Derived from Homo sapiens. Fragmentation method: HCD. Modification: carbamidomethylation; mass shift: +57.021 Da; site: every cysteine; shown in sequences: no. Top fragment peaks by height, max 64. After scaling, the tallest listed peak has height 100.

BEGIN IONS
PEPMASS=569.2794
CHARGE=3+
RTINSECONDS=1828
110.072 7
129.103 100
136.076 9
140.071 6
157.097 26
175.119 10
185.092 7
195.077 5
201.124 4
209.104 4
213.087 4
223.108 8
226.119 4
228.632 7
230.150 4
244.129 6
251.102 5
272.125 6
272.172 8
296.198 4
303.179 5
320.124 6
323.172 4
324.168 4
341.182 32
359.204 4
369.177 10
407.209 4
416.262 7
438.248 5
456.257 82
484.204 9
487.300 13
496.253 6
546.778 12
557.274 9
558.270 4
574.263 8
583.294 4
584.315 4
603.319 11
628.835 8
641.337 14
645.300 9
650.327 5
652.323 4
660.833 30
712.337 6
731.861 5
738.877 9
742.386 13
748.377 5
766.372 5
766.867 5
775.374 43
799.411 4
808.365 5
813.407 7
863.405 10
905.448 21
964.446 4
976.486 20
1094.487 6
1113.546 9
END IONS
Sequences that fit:
#1 GVSYSVHAYTGQPSPR 0.99
Modified residues: none
Formula: C75H112N22O24
Theoretical neutral mass: 1704.8220 Da
Matched intensity: 63%
Bonds covered: 13 of 15
Protein match: Mitotic interactor and substrate of PLK1 (MISP, Q8IVT2)
Position in protein: 65-80
Order taken from the database: G1-V2, S5-V6
Identified fragments: y(1)+ 175.12, y(2)+ 272.17, y(3)+ 359.20, y(4)+ 456.26, y(4)++ 228.63, y(5)+ 584.32, y(6)+ 641.34, y(7)+ 742.39, y(8)+ 905.45, y(9)+ 976.49, y(10)+ 1113.55, y(10)++ 557.27, y(12)++ 650.33, y(13)++ 731.86, y(14)++ 775.37, b(2)+ 157.10, b(3)+ 244.13, b(9)+ 964.45, y(4)-H2O+ 438.25, y(14)-NH3++ 766.87, b(3)-H2O+ 226.12, b(7)-H2O+ 712.34, a(2)+ 129.10, internal-PS 185.09, internal-HA 209.10, internal-SY-CO 223.11, internal-SY 251.10, internal-SVH 324.17, immonium H 110.07, immonium Y 136.08